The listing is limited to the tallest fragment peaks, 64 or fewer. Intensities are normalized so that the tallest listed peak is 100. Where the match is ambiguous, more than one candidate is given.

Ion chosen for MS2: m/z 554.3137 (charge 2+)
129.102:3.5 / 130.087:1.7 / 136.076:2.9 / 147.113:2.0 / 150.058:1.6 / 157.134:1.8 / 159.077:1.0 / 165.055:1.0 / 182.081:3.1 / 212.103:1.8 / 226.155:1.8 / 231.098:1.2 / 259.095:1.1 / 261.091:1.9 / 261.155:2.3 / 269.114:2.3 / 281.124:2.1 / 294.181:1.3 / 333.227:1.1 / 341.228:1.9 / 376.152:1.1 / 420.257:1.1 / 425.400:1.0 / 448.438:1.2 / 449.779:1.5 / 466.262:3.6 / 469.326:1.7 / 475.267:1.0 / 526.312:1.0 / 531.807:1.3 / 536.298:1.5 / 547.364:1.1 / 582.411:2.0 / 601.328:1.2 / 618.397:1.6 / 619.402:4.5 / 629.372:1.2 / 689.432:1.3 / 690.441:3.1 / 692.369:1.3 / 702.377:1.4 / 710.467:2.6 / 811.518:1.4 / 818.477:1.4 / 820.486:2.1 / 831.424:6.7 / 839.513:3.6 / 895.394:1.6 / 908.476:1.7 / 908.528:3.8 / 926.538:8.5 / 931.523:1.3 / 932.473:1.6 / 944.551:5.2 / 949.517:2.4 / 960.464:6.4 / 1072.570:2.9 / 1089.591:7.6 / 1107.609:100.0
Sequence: ALRKIQESY
P(correct): 99%
Lower-ranked matches: n/a
Formula: C49H82N14O15
Calculated mass: 1106.6084 Da
Error: +4.0 ppm
Matched intensity: 59%
Bond coverage: 6 of 8
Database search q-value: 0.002
From protein: Plasma membrane calcium-transporting ATPase 1 (ATP2B1, P20020)
Taxon: Homo sapiens
Measured neutral mass: 1106.613 Da
Assignments: immonium Y = 136.076, a2 = 157.134, y1 = 182.081, y2 = 269.114, b3 = 341.228, b7^2 = 420.257, b4 = 469.326, b5 = 582.411, b6 = 710.467, a7 = 811.518, b7 = 839.513, b8-18 = 908.528, b8 = 926.538, precursor = 1107.609

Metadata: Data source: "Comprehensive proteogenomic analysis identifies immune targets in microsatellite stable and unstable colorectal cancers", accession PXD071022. The sample was sourced from Homo sapiens. The analysis was done without digesting the sample with a protease. Measurements were performed with Orbitrap Ascend as the instrument.